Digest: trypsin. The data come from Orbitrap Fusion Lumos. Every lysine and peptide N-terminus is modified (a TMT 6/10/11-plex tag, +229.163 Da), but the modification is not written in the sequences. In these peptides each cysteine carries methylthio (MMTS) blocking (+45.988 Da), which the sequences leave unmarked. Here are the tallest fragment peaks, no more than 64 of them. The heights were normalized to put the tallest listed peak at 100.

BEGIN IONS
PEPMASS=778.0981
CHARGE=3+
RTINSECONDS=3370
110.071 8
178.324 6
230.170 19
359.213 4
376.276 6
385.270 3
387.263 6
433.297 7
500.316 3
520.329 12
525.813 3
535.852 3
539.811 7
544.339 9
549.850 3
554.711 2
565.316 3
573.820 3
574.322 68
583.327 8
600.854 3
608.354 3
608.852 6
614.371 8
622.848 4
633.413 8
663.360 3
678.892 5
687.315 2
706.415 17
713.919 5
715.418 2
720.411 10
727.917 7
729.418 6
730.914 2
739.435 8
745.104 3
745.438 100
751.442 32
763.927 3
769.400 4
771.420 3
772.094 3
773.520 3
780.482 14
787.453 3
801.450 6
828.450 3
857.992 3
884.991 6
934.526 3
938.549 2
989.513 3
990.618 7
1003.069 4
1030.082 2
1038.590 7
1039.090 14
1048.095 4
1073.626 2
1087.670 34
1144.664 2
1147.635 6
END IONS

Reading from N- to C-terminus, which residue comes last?
K, lysine.

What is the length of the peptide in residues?
Residue count: 15.

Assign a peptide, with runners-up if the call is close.
ESTSSKS(ph)PPIFLSGK
Conf.: 0.95

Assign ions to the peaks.
745.438 prec-H3PO4^3, 574.322 b7-H3PO4^2, 1087.670 y8, 230.170 whole tag, 780.482 y5, 520.329 y3, 544.339 y8^2, 633.413 y4, 727.917 b10-H3PO4^2, 539.811 b6^2, 433.297 y2, 990.618 y7, 1147.635 b7-H3PO4, 801.450 b11-H3PO4^2, 376.276 y1, 884.991 y12-NH3^2, 359.213 b1, 622.848 b8-H3PO4^2, 772.094 prec-H2O^3, 857.992 b12-H3PO4^2, 938.549 y14-H3PO4^2

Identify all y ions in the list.
y1, y2, y3, y4, y5, y7 and y8.

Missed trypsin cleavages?
Cleavage did not occur after K6; the total is 1.